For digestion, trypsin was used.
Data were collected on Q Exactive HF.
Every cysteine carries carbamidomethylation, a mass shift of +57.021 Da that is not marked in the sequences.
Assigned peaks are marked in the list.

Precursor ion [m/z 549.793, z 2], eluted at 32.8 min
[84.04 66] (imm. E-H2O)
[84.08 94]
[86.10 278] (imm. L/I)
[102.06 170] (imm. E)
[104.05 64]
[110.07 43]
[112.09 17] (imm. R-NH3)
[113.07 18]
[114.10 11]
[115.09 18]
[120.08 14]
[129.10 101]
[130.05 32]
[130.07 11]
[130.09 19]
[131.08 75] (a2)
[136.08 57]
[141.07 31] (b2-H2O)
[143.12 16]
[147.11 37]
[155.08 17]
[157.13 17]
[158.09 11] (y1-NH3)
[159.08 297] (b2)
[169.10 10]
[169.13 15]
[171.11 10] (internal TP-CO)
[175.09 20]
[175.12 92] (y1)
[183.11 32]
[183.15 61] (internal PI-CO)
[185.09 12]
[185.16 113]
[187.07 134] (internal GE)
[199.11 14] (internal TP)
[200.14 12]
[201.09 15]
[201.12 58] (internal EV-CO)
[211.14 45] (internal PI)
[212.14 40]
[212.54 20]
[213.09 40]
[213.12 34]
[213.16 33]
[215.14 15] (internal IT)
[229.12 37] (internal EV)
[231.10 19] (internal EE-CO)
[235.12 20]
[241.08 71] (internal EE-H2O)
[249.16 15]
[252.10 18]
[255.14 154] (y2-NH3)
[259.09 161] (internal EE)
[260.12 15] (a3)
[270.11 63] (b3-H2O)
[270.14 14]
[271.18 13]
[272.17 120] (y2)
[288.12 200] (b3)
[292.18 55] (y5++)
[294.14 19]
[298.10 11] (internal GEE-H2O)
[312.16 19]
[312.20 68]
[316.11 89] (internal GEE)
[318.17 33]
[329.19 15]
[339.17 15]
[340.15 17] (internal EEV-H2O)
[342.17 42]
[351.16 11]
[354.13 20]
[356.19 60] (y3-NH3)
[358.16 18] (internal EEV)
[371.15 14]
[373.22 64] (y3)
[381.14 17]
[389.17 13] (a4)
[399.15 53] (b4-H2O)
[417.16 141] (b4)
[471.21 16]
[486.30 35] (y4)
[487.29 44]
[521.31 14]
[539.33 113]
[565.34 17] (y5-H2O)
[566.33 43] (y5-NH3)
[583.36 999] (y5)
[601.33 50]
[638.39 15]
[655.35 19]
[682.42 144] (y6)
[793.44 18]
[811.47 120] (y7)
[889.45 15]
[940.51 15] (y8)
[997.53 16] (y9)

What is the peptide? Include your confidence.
{"TGEEVPITPR": 0.99}

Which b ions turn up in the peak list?
b2, b3 and b4.

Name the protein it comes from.
Integration host factor subunit alpha (ihfA, A0A1I7NE67, Hyphomicrobium facile), residues 70 to 79; the same sequence is also encoded elsewhere (other genes: 1).

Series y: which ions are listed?
y1, y2, y3, y4, y5, y6, y7, y8 and y9.

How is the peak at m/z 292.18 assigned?
The peak at m/z 292.18 is y5++: the last 5 residues (PITPR), charge 2+.